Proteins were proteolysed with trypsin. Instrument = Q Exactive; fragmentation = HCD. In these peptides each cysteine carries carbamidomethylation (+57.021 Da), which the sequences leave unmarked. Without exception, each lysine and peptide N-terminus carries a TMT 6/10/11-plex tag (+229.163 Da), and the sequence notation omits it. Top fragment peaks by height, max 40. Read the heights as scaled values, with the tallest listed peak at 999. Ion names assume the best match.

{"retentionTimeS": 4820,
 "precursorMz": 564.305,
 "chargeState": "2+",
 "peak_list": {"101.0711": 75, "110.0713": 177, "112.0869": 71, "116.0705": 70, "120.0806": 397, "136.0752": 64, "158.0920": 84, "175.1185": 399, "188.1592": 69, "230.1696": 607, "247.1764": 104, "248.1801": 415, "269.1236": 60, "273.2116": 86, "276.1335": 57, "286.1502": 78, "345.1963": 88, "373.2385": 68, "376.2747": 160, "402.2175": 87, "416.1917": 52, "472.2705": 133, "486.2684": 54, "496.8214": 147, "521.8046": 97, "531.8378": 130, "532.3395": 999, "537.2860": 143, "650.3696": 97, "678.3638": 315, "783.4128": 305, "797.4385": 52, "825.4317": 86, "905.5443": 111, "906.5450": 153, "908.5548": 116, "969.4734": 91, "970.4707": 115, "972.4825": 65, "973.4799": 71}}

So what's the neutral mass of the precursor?
1126.595 Da; that is (m/z − 1.00728) times 2.

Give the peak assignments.
| m/z | ion |
|---|---|
| 175.1185 | y1 +R |
| 783.4128 | y6 |
| 345.1963 | b1 +D |
| 402.2175 | b2 +G |
| 678.3638 | b4 +YL |
| 825.4317 | b5 +F |
| 158.0920 | y1-NH3 |
| 286.1502 | y2-NH3 |
| 537.2860 | a3 |
| 650.3696 | a4 |
| 797.4385 | a5 |
| 101.0711 | Q immonium |
| 112.0869 | R-NH3 immonium |
| 120.0806 | F immonium |
| 136.0752 | Y immonium |
| 230.1696 | whole tag |

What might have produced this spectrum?
DGYLFQR (confidence 99%)

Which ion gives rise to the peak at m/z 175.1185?
m/z 175.1185 is due to y1, that is, the last residue (R), charge 1+.

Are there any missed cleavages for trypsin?
None present.

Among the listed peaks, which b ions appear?
b1, b2, b4 and b5.